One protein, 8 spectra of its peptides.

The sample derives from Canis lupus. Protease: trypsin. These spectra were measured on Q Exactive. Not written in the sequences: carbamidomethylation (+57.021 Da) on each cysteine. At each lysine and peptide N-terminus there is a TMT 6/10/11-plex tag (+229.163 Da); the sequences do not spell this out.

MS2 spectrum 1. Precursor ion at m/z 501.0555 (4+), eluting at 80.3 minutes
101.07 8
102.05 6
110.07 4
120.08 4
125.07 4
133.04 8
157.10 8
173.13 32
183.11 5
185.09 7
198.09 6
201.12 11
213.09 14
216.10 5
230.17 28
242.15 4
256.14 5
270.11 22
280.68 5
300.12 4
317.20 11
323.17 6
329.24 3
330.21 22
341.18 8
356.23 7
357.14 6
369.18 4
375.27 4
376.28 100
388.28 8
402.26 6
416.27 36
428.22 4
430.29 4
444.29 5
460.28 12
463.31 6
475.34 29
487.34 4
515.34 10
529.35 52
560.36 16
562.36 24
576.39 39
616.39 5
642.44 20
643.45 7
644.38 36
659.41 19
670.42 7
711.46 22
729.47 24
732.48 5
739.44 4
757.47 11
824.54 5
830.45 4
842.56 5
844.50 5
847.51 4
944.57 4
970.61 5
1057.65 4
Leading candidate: SVIISIQSPDGVTVK [firm, 99%]
Fragment assignments:
- 101.07: imm. Q
- 157.10: internal GV
- 173.13: internal IS-CO
- 183.11: internal IS-H2O
- 185.09: internal SP
- 198.09: internal QS-H2O
- 201.12: internal IS
- 213.09: internal PD
- 216.10: internal QS
- 230.17: whole tag
- 242.15: internal IQ
- 270.11: internal PDG
- 300.12: internal SPD
- 317.20: b1
- 357.14: internal SPDG
- 369.18: internal PDGV
- 376.28: y1
- 388.28: a2
- 416.27: b2
- 475.34: y2
- 529.35: b3
- 576.39: y3
- 642.44: b4
- 711.46: b5-H2O
- 729.47: b5
- 732.48: y5
- 824.54: b6-H2O
- 842.56: b6
- 847.51: y6
- 944.57: y7
- 970.61: b7
- 1057.65: b8

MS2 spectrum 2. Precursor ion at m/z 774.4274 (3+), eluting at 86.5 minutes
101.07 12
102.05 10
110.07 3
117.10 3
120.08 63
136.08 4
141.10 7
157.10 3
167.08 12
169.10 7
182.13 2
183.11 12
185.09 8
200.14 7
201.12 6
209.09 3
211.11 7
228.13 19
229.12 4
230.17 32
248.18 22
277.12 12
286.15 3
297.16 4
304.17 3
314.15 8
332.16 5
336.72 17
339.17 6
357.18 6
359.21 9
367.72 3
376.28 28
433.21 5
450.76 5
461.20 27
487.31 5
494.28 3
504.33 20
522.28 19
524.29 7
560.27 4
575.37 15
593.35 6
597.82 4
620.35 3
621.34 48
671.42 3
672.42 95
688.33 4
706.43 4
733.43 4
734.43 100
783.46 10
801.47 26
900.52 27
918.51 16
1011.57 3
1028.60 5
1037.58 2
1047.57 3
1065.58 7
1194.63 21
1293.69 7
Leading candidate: EYVLPSFEVQVEPAQK [good, 90%]
Fragment assignments:
- 101.07: imm. Q
- 102.05: imm. E
- 120.08: imm. F
- 136.08: imm. Y
- 141.10: internal PA-CO
- 157.10: internal PS-CO
- 167.08: internal PS-H2O
- 169.10: internal PA
- 185.09: internal PS
- 200.14: internal VQ-CO
- 201.12: internal EV-CO
- 211.11: internal EV-H2O
- 228.13: internal VQ
- 229.12: internal EV
- 230.17: whole tag
- 277.12: internal FE
- 297.16: internal PAQ
- 314.15: internal PSF-H2O
- 332.16: internal PSF
- 336.72: y4 2+
- 339.17: internal EVQ-H2O
- 357.18: internal EVQ
- 359.21: b1
- 376.28: y1
- 461.20: internal PSFE
- 487.31: y2-NH3
- 494.28: a2
- 504.33: y2
- 522.28: b2
- 560.27: internal PSFEV
- 575.37: y3
- 593.35: a3
- 620.35: y9-NH3 2+
- 621.34: b3
- 672.42: y4
- 688.33: internal PSFEVQ
- 706.43: a4
- 734.43: b4
- 783.46: y5-H2O
- 801.47: y5
- 918.51: b6
- 1011.57: y7-NH3
- 1028.60: y7
- 1037.58: a7
- 1047.57: b7-H2O
- 1065.58: b7
- 1194.63: b8
- 1293.69: b9

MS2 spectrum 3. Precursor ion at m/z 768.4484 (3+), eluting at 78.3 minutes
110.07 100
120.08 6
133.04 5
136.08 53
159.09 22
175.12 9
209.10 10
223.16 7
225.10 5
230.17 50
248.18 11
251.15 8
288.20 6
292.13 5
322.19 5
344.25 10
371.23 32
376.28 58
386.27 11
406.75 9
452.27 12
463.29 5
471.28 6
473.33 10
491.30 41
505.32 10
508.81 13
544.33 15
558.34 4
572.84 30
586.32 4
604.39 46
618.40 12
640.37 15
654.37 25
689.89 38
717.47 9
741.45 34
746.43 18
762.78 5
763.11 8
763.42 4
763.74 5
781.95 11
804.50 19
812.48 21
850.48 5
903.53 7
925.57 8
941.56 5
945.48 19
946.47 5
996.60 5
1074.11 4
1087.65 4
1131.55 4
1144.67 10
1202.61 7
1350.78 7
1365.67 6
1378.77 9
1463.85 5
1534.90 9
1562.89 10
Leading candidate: RPYSVAIAGYALAHLDK [firm, 99%]
Fragment assignments:
- 110.07: imm. H
- 136.08: imm. Y
- 209.10: internal AH
- 223.16: internal HL-CO
- 230.17: whole tag
- 251.15: internal HL
- 292.13: internal AGY
- 322.19: internal LAH
- 371.23: y4 2+
- 376.28: y1
- 386.27: b1
- 406.75: y5 2+
- 452.27: b6 2+
- 463.29: y6 2+
- 491.30: y2
- 508.81: b7 2+
- 544.33: b8 2+
- 572.84: b9 2+
- 604.39: y3
- 654.37: b10 2+
- 689.89: b11 2+
- 741.45: y4
- 746.43: b12 2+
- 781.95: b13 2+
- 812.48: y5
- 850.48: b14 2+
- 903.53: b6
- 925.57: y6
- 996.60: y7
- 1087.65: b8
- 1144.67: b9
- 1350.78: a11
- 1378.77: b11
- 1534.90: a13
- 1562.89: b13
Probable second peptide in the scan: SLQNSADWAYHSVLEK (3+), giving y2 505.32, b3 558.34, y3 618.40, y4 717.47, y5 804.50, y6 941.56, b7 945.48, b9 1202.61, b10 1365.67

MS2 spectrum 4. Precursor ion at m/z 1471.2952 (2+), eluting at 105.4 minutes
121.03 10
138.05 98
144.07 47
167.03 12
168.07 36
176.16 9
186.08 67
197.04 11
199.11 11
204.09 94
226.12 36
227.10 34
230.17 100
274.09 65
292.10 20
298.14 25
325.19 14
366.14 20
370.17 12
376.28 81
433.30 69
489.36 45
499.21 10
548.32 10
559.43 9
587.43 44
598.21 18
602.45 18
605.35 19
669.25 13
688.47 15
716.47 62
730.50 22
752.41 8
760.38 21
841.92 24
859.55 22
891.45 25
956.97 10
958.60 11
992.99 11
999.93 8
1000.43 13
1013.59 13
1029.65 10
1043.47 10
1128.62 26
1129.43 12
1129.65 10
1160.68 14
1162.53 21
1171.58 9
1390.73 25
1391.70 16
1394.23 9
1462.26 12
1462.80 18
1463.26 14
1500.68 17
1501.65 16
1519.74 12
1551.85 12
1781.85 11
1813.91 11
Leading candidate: KEPAEDFDEYVMAVEQIIK [firm, 99%]
Fragment assignments:
- 230.17: whole tag
- 298.14: internal EPA
- 376.28: y1
- 489.36: y2
- 559.43: a1
- 587.43: b1
- 602.45: y3
- 688.47: a2
- 716.47: b2
- 730.50: y4
- 760.38: b9 2+
- 841.92: b10 2+
- 859.55: y5
- 891.45: b11 2+
- 956.97: b12 2+
- 958.60: y6
- 1013.59: b5
- 1029.65: y7
- 1128.62: b6
- 1160.68: y8
- 1390.73: b8
- 1462.80: precursor-NH3 2+
- 1519.74: b9
- 1551.85: y11

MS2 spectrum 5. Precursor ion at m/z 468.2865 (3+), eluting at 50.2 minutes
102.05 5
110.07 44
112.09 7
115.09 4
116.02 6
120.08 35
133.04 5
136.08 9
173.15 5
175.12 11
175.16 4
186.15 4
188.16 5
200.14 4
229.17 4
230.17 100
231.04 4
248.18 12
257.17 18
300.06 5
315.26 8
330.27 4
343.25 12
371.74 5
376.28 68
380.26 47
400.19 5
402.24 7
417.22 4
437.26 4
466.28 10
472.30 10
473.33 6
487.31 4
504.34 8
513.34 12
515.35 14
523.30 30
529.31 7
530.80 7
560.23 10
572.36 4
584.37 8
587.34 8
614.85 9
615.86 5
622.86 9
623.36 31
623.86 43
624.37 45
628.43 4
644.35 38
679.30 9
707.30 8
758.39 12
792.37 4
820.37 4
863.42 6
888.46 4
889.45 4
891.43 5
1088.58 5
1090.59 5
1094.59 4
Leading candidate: LEGDNLRK [firm, 99%]
Fragment assignments:
- 102.05: imm. E
- 112.09: imm. R-NH3
- 230.17: whole tag
- 315.26: a1
- 343.25: b1
- 371.74: y4-NH3 2+
- 376.28: y1
- 380.26: y4 2+
- 466.28: y6 2+
- 472.30: b2
- 515.35: y2-NH3
- 529.31: b3
- 530.80: y7 2+
- 628.43: y3-NH3
- 644.35: b4
- 758.39: b5

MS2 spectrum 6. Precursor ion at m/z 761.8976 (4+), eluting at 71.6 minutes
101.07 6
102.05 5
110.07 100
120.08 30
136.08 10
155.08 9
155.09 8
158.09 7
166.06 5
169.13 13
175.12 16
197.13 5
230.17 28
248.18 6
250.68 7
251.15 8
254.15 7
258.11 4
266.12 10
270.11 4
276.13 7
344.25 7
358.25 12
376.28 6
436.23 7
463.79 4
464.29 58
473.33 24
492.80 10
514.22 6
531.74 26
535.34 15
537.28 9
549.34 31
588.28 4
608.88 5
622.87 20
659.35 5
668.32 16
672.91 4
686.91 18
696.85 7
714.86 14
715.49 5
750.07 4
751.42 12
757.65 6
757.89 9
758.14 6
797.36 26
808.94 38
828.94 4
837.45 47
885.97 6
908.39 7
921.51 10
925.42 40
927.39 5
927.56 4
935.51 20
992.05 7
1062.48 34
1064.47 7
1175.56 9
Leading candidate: QKPDGIFQEDGPVIHQEMTGGFR [firm, 99%]
Fragment assignments:
- 101.07: imm. Q
- 102.05: imm. E
- 110.07: imm. H
- 120.08: imm. F
- 155.08: internal GP
- 158.09: y1-NH3
- 169.13: internal PV-CO
- 175.12: y1
- 197.13: internal PV
- 230.17: whole tag
- 251.15: internal IH
- 254.15: internal GPV
- 258.11: internal QE
- 266.12: internal HQ
- 270.11: internal PDG
- 276.13: internal FQ
- 358.25: b2 2+
- 436.23: y4
- 464.29: b4 2+
- 492.80: b5 2+
- 531.74: y9 2+
- 537.28: y5
- 549.34: b6 2+
- 588.28: y10 2+
- 622.87: b7 2+
- 668.32: y6
- 686.91: b8 2+
- 714.86: y13 2+
- 715.49: b2
- 750.07: b16 3+
- 751.42: b9 2+
- 797.36: y7
- 808.94: b10 2+
- 828.94: b11-NH3 2+
- 837.45: b11 2+
- 885.97: b12 2+
- 908.39: y8-NH3
- 925.42: y8
- 927.56: b4
- 935.51: b13 2+
- 992.05: b14 2+
- 1062.48: y9
- 1175.56: y10

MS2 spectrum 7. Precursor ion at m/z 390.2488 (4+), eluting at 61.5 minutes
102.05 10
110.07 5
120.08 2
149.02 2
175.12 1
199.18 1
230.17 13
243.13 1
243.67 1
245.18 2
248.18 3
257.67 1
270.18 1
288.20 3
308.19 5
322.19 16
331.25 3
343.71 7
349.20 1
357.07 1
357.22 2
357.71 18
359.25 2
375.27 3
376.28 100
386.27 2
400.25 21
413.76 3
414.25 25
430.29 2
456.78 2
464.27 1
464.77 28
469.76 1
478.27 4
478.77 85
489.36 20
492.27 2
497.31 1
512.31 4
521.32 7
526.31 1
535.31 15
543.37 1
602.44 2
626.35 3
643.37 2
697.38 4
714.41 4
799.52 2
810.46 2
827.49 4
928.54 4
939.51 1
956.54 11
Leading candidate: RQEALELIK [firm, 99%]
Fragment assignments:
- 102.05: imm. E
- 230.17: whole tag
- 243.13: internal LE
- 245.18: y2 2+
- 257.67: b2 2+
- 322.19: b3 2+
- 349.20: b4-NH3 2+
- 357.71: b4 2+
- 359.25: y1-NH3
- 376.28: y1
- 414.25: b5 2+
- 469.76: b6-H2O 2+
- 478.77: b6 2+
- 489.36: y2
- 497.31: b2-NH3
- 526.31: b7-H2O 2+
- 535.31: b7 2+
- 602.44: y3
- 626.35: b3-NH3
- 643.37: b3
- 697.38: b4-NH3
- 714.41: b4
- 810.46: b5-NH3
- 827.49: b5
- 928.54: a6
- 939.51: b6-NH3
- 956.54: b6

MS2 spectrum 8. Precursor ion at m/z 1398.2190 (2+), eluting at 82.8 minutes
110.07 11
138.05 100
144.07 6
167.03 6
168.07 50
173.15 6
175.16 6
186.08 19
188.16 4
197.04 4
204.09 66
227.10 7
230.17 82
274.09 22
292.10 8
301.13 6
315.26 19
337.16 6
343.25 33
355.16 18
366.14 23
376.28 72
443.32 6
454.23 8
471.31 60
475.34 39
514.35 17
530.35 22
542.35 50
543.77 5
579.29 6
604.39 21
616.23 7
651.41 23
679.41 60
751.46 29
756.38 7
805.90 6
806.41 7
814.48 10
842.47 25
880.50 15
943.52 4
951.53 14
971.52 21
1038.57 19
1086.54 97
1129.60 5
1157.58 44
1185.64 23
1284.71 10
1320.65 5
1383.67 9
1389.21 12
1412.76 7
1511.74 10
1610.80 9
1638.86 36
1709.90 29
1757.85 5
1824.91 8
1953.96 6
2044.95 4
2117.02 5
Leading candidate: IQAHYEDAPEQVFSAEFEVK [firm, 99%]
Fragment assignments:
- 110.07: imm. H
- 227.10: internal PE
- 230.17: whole tag
- 301.13: internal HY
- 315.26: a1
- 337.16: internal QAH
- 343.25: b1
- 355.16: internal PEQ
- 376.28: y1
- 443.32: a2
- 454.23: internal PEQV
- 471.31: b2
- 475.34: y2
- 514.35: a3
- 542.35: b3
- 604.39: y3
- 651.41: a4
- 679.41: b4
- 751.46: y4
- 756.38: b11 2+
- 805.90: b12 2+
- 806.41: b12 2+ isotope
- 814.48: a5
- 842.47: b5
- 880.50: y5
- 943.52: a6
- 951.53: y6
- 971.52: b6
- 1038.57: y7
- 1086.54: b7
- 1157.58: b8
- 1185.64: y8
- 1284.71: y9
- 1383.67: b10
- 1389.21: precursor-H2O 2+
- 1412.76: y10
- 1511.74: b11
- 1610.80: b12
- 1638.86: y12
- 1709.90: y13
- 1824.91: y14
- 1953.96: y15
- 2117.02: y16

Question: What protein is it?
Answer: Complement C3 (C3, A0A8C0NYP3).